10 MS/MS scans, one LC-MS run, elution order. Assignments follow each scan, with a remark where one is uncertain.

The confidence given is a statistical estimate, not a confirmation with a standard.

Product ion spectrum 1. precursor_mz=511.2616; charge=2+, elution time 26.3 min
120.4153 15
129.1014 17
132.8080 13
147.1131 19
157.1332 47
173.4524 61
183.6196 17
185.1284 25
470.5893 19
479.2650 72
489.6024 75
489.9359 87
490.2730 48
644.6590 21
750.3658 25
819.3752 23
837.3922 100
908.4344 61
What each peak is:
147.1131  y1 +K
750.3658  y6
837.3922  y7 +S
908.4344  y8 +A
185.1284  b2 +LA
129.1014  y1-H2O
157.1332  a2
Call: LASQC[Carbamidomethyl]MALK
Probability: 90%

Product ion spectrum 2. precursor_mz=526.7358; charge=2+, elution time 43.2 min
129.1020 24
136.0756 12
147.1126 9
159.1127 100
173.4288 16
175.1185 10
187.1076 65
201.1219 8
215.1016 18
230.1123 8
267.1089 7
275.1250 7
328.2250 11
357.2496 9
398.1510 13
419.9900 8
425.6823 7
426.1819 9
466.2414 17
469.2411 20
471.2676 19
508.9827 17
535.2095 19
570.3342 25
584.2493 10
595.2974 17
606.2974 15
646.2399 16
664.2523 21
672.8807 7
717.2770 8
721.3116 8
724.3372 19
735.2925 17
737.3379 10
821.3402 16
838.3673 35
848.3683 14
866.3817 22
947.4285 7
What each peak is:
175.1185  y1 +R
466.2414  y4 +YGA
724.3372  y6 +EE
838.3673  y7 +N
215.1016  b2 +DV
821.3402  y7-NH3
187.1076  a2
136.0756  Imm-Y
Call: DVNEEYGAR
Probability: 75%

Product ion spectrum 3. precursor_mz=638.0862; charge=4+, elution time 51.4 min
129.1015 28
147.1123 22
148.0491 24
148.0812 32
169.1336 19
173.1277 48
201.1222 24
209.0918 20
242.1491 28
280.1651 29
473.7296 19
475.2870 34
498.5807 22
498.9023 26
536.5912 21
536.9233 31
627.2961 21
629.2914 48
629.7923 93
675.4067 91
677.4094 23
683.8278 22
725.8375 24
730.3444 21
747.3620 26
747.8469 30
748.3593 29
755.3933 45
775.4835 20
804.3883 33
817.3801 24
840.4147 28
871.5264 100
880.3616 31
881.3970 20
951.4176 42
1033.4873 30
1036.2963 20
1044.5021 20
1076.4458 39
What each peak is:
147.1123  y1 +K
475.2870  y4 +IQS
675.4067  y6 +TV
871.5264  y8 +PV
747.3620  b13++
498.5807  b13+++
804.3883  b14++ +N
536.5912  b14+++
129.1015  y1-H2O
536.9233  b14+++ isotope
Call: IPQNPSPHTHQQQNAPVTVIQSK
Probability: 90%

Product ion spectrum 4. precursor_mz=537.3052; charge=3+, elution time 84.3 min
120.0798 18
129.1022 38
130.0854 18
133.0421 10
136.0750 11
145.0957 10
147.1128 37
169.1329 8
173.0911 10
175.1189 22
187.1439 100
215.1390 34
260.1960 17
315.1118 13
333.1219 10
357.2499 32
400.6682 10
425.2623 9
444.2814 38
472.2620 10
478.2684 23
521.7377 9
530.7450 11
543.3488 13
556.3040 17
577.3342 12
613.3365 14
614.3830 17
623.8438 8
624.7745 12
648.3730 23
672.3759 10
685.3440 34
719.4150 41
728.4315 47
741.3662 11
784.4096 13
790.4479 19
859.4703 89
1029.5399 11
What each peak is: no ion series assigned
Call: unknown

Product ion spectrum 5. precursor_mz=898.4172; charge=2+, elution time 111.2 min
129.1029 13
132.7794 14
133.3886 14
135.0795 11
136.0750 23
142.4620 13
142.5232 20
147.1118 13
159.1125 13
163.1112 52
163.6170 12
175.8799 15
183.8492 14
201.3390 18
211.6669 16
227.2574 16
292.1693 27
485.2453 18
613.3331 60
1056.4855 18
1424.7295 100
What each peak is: no ion series assigned
Call: unidentified

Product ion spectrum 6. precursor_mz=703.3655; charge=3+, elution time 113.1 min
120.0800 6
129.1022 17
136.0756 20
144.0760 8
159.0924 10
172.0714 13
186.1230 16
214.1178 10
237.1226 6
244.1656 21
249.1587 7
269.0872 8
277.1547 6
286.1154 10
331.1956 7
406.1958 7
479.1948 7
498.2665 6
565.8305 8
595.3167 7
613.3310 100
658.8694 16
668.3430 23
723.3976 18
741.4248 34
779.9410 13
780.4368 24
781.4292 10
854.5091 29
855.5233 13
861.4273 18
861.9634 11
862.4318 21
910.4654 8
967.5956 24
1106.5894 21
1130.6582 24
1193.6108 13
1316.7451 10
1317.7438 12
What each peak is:
244.1656  y4++
1106.5894  y9
1193.6108  y10 +S
741.4248  b6
129.1022  y1-H2O
723.3976  b6-H2O
120.0800  Imm-F
Call: LEKELQSSSEQNTFLINK
Probability: 55%

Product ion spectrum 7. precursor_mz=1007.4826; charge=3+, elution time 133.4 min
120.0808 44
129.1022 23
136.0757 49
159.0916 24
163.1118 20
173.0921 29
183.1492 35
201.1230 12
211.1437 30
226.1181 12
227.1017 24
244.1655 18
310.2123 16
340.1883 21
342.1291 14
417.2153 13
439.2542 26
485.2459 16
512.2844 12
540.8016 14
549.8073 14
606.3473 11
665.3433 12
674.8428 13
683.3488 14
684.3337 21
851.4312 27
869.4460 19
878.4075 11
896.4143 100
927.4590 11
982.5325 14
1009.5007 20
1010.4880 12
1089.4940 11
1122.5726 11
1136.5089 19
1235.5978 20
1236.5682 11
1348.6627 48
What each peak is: no ion series assigned
Call: no confident match

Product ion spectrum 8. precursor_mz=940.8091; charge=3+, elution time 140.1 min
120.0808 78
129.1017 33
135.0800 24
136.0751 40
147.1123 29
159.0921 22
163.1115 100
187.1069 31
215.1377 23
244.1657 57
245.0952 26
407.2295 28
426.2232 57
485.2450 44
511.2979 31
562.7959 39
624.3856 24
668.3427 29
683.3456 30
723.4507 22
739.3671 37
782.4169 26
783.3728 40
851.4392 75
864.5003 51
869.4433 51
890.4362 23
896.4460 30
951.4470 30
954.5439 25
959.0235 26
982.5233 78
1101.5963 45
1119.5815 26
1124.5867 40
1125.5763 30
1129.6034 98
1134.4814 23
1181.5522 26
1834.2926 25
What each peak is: no ion series assigned
Call: unknown

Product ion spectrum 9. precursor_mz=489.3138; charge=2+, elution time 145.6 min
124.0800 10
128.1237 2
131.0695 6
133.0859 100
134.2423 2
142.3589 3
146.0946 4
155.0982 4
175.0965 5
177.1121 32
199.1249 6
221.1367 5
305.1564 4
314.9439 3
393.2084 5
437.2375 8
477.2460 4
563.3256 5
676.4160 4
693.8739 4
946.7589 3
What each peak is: no ion series assigned
Call: no reliable match

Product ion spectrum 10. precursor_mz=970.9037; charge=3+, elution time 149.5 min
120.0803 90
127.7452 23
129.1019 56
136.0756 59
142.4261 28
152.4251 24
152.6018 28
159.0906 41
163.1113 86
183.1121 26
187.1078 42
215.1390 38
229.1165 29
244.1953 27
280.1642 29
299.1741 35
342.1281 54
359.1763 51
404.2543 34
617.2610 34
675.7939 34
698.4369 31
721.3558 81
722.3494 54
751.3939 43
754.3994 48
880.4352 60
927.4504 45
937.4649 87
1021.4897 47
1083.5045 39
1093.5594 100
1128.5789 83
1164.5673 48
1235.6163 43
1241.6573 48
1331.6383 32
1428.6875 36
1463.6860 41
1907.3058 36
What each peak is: no ion series assigned
Call: none found

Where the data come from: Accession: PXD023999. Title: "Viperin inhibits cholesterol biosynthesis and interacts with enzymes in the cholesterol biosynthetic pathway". The sample was obtained from Homo sapiens. The study asks how the antiviral protein viperin affects cholesterol biosynthesis and which proteins it binds. FLAG-tagged viperin or empty vector was expressed in HEK293T cells, and anti-FLAG immunoprecipitates were analysed by label-free proteomics in triplicate to define the viperin interactome. Sample details: strain: HEK293T; material: cells; genotype: 3x-FLAG empty vector; treatment: anti-FLAG pull-down; extract: anti-FLAG immunoprecipitation. enzyme=trypsin. Mass spectrometer Orbitrap Fusion, fragmentation HCD.